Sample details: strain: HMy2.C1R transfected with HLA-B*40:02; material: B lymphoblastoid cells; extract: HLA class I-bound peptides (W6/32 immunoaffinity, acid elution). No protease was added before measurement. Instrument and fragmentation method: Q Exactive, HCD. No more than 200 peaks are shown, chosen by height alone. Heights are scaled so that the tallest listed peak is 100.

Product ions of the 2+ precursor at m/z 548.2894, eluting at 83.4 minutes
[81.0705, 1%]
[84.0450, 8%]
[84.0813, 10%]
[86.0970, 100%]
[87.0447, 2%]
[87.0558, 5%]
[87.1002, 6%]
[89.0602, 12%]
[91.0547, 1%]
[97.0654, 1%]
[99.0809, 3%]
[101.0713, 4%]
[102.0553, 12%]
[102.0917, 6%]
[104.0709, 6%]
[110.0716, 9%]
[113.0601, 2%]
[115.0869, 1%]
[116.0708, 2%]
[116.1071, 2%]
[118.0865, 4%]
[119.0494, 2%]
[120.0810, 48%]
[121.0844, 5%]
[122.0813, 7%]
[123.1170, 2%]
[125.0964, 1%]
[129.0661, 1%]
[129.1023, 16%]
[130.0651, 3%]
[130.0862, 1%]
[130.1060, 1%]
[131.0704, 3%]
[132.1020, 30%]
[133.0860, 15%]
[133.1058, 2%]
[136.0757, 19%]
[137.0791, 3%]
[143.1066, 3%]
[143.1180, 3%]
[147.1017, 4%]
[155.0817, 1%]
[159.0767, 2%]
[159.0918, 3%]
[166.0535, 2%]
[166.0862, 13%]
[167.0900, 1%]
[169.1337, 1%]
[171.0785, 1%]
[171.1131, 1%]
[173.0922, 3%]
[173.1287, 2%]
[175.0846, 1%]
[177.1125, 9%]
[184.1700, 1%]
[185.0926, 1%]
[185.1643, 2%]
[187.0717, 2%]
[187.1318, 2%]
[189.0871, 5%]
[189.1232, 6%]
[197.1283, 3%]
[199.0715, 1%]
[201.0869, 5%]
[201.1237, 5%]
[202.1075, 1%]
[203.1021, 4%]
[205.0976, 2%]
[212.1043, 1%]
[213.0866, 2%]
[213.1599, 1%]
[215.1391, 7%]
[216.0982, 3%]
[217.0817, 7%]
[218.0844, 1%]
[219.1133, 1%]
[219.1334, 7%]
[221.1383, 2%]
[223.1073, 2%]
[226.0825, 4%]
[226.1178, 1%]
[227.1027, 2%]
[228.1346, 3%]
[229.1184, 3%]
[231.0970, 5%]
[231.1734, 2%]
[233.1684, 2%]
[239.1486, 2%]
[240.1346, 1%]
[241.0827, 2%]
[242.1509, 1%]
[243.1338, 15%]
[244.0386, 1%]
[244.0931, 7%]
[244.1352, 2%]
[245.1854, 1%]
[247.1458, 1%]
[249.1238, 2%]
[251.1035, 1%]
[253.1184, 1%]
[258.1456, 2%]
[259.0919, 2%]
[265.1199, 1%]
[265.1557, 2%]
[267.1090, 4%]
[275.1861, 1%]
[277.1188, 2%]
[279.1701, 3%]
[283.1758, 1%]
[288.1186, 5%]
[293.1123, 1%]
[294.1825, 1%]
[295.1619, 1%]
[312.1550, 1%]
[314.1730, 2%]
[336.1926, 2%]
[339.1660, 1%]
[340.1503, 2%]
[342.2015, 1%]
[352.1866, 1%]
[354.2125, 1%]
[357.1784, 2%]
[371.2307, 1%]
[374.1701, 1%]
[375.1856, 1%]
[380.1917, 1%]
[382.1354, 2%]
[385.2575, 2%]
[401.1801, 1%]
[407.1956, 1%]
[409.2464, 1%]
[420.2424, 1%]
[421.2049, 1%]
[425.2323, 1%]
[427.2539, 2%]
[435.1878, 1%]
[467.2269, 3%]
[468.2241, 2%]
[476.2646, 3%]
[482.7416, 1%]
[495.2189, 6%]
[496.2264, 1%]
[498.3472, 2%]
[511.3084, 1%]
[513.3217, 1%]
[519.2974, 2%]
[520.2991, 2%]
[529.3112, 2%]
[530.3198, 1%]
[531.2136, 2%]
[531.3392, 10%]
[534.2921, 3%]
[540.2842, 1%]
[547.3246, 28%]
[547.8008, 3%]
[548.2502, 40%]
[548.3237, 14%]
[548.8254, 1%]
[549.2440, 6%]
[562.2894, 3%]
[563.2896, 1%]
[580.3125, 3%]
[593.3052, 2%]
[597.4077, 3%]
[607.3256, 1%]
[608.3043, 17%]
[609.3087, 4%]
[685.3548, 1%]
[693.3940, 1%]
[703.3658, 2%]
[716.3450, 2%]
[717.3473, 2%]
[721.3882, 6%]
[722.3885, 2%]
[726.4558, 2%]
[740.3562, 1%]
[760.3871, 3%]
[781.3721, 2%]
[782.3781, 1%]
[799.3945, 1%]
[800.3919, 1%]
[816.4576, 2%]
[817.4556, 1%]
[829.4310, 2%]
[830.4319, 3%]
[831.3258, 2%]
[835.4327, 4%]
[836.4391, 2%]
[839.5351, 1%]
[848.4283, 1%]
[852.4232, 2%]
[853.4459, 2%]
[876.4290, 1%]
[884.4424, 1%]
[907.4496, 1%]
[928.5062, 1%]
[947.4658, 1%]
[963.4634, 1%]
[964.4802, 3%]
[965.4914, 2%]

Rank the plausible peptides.
KELYPEFGL 0.98

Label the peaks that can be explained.
y1	132.1020
y2	189.1232
y3	336.1926
y5	562.2894
b2	258.1456
b3	371.2307
b4	534.2921
b6	760.3871
b7	907.4496
b8	964.4802
b8++	482.7416
y2-H2O	171.1131
b2-H2O	240.1346
PEF internal	374.1701
immonium E-H2O	84.0450
immonium K-NH3	84.0813
immonium L/I	86.0970
immonium E	102.0553
immonium F	120.0810
immonium Y	136.0757
immonium L/I isotope	87.1002
immonium F isotope	121.0844
y1 isotope	133.1058
immonium Y isotope	137.0791
y5 isotope	563.2896
b8 isotope	965.4914

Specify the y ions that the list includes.
y1, y2, y3 and y5.